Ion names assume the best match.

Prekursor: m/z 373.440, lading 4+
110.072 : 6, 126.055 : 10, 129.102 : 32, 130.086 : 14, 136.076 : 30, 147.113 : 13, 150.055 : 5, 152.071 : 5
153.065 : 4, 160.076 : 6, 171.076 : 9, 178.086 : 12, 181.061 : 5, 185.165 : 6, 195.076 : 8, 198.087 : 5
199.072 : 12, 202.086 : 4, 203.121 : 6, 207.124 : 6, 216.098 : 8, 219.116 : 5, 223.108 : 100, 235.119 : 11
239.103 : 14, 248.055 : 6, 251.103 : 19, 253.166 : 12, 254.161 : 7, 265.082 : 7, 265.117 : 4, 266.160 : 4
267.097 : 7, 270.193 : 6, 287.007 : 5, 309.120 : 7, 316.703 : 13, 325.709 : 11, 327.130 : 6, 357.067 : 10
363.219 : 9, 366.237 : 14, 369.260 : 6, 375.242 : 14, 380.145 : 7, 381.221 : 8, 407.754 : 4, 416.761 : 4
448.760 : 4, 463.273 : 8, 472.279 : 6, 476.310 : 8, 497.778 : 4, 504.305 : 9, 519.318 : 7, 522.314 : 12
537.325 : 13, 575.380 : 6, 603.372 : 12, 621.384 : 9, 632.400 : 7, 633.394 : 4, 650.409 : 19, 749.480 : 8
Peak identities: 147.11 (y1) | 381.22 (y3) | 537.33 (y4) | 650.41 (y5) | 325.71 (y5++) | 749.48 (y6) | 375.24 (y6++) | 448.76 (y7++) | 251.10 (b2) | 380.15 (b3) | 129.10 (y1-H2O) | 130.09 (y1-NH3) | 266.16 (y2-H2O) | 519.32 (y4-H2O) | 416.76 (y7-CH4SO++) | 223.11 (a2) | 198.09 (SQ-H2O internal) | 207.12 (PH-CO internal) | 216.10 (SQ internal) | 235.12 (PH internal) | 254.16 (RP internal) | 270.19 (IR internal) | 369.26 (VIR internal) | 504.31 (IRPH internal) | 110.07 (imm(H)) | 136.08 (imm(Y))
Best candidate: SYESQM[+15.9949]VIRPHK
Estimated probability: 0.99
PTMs: oxidation on M6 | Calculated monoisotopic mass: 1489.7347 Da | Intensity explained: 56% | Order not fixed by the main ion series: S1-Y2, S4-Q5, P10-H11

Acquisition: Origin (species): Homo sapiens. Protein digestion was performed with trypsin. Fragmentation was carried out by HCD.